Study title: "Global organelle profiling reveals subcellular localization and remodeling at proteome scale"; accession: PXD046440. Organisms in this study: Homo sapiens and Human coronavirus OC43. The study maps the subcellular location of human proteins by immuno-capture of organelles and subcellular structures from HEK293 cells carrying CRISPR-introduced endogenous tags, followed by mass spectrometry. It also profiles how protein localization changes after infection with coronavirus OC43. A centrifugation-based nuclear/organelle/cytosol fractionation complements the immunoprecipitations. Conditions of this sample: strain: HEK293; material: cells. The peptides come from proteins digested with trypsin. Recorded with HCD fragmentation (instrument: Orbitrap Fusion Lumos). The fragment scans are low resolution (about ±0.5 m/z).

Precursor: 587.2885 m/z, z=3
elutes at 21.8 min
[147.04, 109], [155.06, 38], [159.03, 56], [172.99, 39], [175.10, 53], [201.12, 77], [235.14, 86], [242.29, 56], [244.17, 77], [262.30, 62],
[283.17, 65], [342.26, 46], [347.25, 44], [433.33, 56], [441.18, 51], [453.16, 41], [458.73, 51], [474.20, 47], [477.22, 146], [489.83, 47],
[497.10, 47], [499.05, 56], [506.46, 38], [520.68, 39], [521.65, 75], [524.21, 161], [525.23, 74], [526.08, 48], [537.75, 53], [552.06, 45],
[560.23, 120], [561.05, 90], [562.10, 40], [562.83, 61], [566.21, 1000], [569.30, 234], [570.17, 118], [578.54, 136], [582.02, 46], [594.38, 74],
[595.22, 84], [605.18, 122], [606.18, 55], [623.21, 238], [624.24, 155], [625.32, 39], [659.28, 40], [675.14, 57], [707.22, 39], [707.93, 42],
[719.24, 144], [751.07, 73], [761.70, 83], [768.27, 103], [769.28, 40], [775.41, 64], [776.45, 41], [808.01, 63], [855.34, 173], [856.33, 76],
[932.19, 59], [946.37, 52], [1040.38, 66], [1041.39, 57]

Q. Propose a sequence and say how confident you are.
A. PHAFAVPGQSYQSQSR [99%]

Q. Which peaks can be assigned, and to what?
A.
- 623.21: b6
- 569.30: y10²⁺ or b11-H2O²⁺
- 855.34: y7
- 524.21: b5
- 477.22: y4
- 578.54: b11²⁺
- 605.18: y5
- 560.23: y10-H2O²⁺
- 768.27: y6
- 235.14: b2
- 595.22: a6
- 244.17: y2-H2O
- 856.33: y7 13C
- 525.23: b5 13C
- 1040.38: y9
- 606.18: y5 13C
- 175.10: y1
- 769.28: y6 13C
- 520.68: y9²⁺

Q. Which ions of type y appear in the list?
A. y1, y4, y5, y6, y7 and y9.